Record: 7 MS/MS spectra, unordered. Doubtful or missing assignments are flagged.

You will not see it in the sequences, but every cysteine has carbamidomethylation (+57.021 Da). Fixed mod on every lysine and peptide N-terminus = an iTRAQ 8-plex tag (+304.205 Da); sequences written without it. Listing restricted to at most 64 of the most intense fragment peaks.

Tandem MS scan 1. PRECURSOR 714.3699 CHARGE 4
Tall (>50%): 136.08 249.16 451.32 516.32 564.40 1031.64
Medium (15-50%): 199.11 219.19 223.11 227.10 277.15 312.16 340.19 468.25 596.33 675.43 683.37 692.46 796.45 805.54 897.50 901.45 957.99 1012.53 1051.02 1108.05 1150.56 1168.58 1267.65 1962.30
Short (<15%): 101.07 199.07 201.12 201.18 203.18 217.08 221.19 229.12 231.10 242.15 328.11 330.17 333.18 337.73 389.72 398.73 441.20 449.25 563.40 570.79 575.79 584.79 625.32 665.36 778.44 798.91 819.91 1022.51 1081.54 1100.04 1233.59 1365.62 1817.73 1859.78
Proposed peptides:
1) YQSLTDS(+79.97)SVLDTEPELQIK | medium, 65%
2) YQSLTDSS(+79.97)VLDTEPELQIK | very low, 35%
Ions assigned (first sequence):
Q immonium	101.07
Y immonium	136.08
internal TD-H2O	199.07
internal EP-CO	199.11
internal SL	201.12
internal TD	217.08
internal EP	227.10
internal LD	229.12
internal TE	231.10
internal LQ	242.15
internal LTD-H2O	312.16
internal LTD	330.17
internal PEL	340.19
y1	451.32
internal PELQ	468.25
y6 2+	516.32
y2	564.40
b2	596.33
b3-H2O	665.36
y3-NH3	675.43
b3	683.37
y3	692.46
b4-H2O	778.44
b4	796.45
y4	805.54
b5	897.50
b6	1012.53
y6	1031.64
b7-H3PO4	1081.54
b8-H3PO4	1168.58
b9-H3PO4	1267.65
b9	1365.62

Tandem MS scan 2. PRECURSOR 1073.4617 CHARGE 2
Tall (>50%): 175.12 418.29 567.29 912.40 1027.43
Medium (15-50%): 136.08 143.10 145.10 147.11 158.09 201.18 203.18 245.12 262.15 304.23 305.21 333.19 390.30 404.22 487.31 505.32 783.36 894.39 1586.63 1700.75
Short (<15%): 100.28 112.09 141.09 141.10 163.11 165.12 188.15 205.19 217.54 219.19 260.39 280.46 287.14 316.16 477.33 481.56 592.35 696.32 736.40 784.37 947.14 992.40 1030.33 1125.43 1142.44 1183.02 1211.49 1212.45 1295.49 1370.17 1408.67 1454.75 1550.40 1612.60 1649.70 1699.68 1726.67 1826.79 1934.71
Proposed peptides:
1) LSSGSTS(+79.97)DDESEYAASR | medium, 65%
2) LSSGST(+79.97)SDDESEYAASR | very low, 20%
3) LSSGS(+79.97)TSDDESEYAASR | very low, 10%
Ions assigned (first sequence):
R-NH3 immonium	112.09
Y immonium	136.08
y1-NH3	158.09
y1	175.12
y2-NH3	245.12
y2	262.15
intact tag	305.21
y3-NH3	316.16
y3	333.19
a1	390.30
y4	404.22
b1	418.29
a2	477.33
b2-H2O	487.31
b2	505.32
y5	567.29
b3	592.35
y6	696.32
b5	736.40
y7	783.36
y7 iso1	784.37
y8-H2O	894.39
y8	912.40
y9	1027.43
y10-NH3	1125.43
y10	1142.44
y11-H3PO4	1211.49

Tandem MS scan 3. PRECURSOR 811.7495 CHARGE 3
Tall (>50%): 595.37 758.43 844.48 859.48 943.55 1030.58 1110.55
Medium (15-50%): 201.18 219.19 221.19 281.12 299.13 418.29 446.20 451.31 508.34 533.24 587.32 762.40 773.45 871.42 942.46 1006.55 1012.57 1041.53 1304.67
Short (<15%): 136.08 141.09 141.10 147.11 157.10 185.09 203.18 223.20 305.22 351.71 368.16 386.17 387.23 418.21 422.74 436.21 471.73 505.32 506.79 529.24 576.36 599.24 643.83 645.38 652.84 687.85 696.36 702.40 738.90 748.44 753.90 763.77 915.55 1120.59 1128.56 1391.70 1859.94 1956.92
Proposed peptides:
1) LSAS(+79.97)GAAVSPSNFTYSGK isolated at M+1 | high, 99%
Ions assigned:
Y immonium	136.08
internal SP-CO	157.10
internal SP	185.09
internal PSN-H2O	281.12
internal PSN	299.13
intact tag	305.22
internal SPSN	386.17
b1	418.29
internal PSNF	446.20
y1	451.31
b2	505.32
y2	508.34
b3	576.36
y3	595.37
y9-H2O 2+	643.83
b4-H3PO4	645.38
y9 2+	652.84
y10-NH3 2+	687.85
y10 2+	696.36
b5-H3PO4	702.40
y4	758.43
b6-H3PO4	773.45
b7-H3PO4	844.48
y5	859.48
b6	871.42
b7	942.46
b8-H3PO4	943.55
y6	1006.55
b9-H3PO4	1030.58
b8	1041.53
b9-H2O	1110.55
y7	1120.59
b9	1128.56
y9	1304.67
y10	1391.70

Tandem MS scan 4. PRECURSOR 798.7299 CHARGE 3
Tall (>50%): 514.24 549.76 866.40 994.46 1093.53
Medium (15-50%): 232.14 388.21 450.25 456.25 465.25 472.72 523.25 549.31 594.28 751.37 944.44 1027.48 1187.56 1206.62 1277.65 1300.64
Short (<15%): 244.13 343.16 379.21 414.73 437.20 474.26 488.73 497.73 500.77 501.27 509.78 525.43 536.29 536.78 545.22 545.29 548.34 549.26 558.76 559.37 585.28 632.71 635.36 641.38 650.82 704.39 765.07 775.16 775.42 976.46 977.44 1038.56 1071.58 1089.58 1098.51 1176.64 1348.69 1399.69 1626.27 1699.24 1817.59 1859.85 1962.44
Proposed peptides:
1) TAASS(+79.97)AATAAIVQDSDVAFGR isolated at M+1 | fairly high, 85%
2) TAAS(+79.97)SAATAAIVQDSDVAFGR isolated at M+1 | very low, 10%
Ions assigned (first sequence):
y2	232.14
internal AAT	244.13
internal VQD	343.16
y3	379.21
y4	450.25
internal IVQD	456.25
y9-H2O 2+	488.73
y9 2+	497.73
b3	548.34
y5	549.31
b4	635.36
b5-H3PO4	704.39
y7	751.37
b6-H3PO4	775.42
y8	866.40
b7	944.44
y9-H2O	976.46
y9-NH3	977.44
y9	994.46
b8-H2O	1027.48
b10-H3PO4	1089.58
y10	1093.53
b9-H2O	1098.51
b10	1187.56
y11	1206.62
y12	1277.65
b11	1300.64
y13	1348.69

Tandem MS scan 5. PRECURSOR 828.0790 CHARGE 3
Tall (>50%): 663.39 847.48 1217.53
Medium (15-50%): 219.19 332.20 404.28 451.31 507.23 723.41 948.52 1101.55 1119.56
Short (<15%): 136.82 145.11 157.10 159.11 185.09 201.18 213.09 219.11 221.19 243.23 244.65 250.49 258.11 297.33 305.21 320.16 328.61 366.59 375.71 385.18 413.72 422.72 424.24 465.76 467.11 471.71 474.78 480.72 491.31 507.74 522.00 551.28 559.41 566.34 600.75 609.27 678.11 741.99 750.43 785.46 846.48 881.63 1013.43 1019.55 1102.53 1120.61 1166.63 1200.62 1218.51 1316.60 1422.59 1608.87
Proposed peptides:
1) VSS(+79.97)TNSAADVFATPSPDK | low, 50%
2) VSST(+79.97)NSAADVFATPSPDK | very low, 30%
3) VSSTNS(+79.97)AADVFATPSPDK | very low, 15%
Ions assigned (first sequence):
internal PS-CO	157.10
internal PS	185.09
internal PD	213.09
internal FA	219.11
internal AAD	258.11
intact tag	305.21
internal FAT	320.16
y3 2+	332.20
y4 2+	375.71
b1	404.28
y5 2+	424.24
y1	451.31
y6-H2O 2+	465.76
y6 2+	474.78
b2	491.31
y2	566.34
y3	663.39
y4	750.43
y5	847.48
y6	948.52
b7-H2O	1013.43
y7	1019.55
b8	1102.53
b9-H3PO4	1119.56
y8	1166.63
b9	1217.53
b10	1316.60

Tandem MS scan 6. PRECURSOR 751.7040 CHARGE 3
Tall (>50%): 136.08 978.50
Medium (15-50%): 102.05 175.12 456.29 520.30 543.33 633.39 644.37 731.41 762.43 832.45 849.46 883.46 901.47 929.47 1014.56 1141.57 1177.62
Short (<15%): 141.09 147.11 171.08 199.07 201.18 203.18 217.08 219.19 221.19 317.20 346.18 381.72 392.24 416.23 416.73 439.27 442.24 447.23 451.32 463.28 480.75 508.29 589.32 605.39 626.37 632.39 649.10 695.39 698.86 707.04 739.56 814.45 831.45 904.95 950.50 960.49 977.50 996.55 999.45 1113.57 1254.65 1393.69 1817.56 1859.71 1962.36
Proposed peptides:
1) SAGIESEYLS(+79.97)TSTSPALR | fairly high, 90%
2) SAGIESEYLST(+79.97)STSPALR | very low, 10%
Ions assigned (first sequence):
E immonium	102.05
Y immonium	136.08
y1	175.12
internal ES-H2O	199.07
internal ES	217.08
b1	392.24
y4-NH3	439.27
y4	456.29
b2	463.28
b3	520.30
y5	543.33
y11-H3PO4 2+	589.32
a4	605.39
y6-H2O	626.37
b4	633.39
y6	644.37
y7	731.41
b5	762.43
y8-H2O	814.45
b6-H2O	831.45
y8	832.45
b6	849.46
y9-H3PO4	901.47
a7	950.50
b7-H2O	960.49
b7	978.50
y9	999.45
y10-H3PO4	1014.56
a8	1113.57
b8	1141.57
y11-H3PO4	1177.62
b9	1254.65
y13-H3PO4	1393.69

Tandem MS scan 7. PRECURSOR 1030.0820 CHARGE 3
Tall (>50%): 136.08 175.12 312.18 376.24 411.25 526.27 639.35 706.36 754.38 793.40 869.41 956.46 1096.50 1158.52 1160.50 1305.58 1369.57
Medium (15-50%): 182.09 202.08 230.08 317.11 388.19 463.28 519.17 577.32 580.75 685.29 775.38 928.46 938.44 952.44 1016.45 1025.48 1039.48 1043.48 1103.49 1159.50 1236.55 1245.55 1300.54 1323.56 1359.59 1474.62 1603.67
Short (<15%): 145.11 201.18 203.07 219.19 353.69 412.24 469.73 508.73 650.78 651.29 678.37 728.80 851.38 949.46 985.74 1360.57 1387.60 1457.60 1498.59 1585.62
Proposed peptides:
1) ASNESYSDSNDESS(+79.97)AGSM(+15.99)DDLDVHR | fairly high, 85%
2) ASNESYSDSNDES(+79.97)SAGSM(+15.99)DDLDVHR | very low, 10%
Ions assigned (first sequence):
Y immonium	136.08
y1	175.12
internal SN	202.08
internal SD	203.07
internal ND	230.08
y2	312.18
internal DSN	317.11
b1	376.24
y3	411.25
b2	463.28
y8 2+	508.73
y4	526.27
b3	577.32
y10 2+	580.75
y5	639.35
y12-H3PO4 2+	650.78
y12-H3PO4 2+ iso1	651.29
a4	678.37
b4	706.36
y6	754.38
b5-H2O	775.38
b5	793.40
y7	869.41
a6	928.46
b6-H2O	938.44
y8-CH4SO	952.44
b6	956.46
y8	1016.45
b7-H2O	1025.48
y9-CH4SO	1039.48
b7	1043.48
y10-CH4SO	1096.50
b8	1158.52
b8 iso1	1159.50
y10	1160.50
b9	1245.55
y12-H3PO4	1300.54
b10	1359.59
y13-H3PO4	1387.60
b11	1474.62
b12	1603.67

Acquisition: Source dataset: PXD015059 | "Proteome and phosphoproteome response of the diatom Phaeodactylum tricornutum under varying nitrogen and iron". Derived from Phaeodactylum tricornutum. Spectra from LTQ Orbitrap Velos.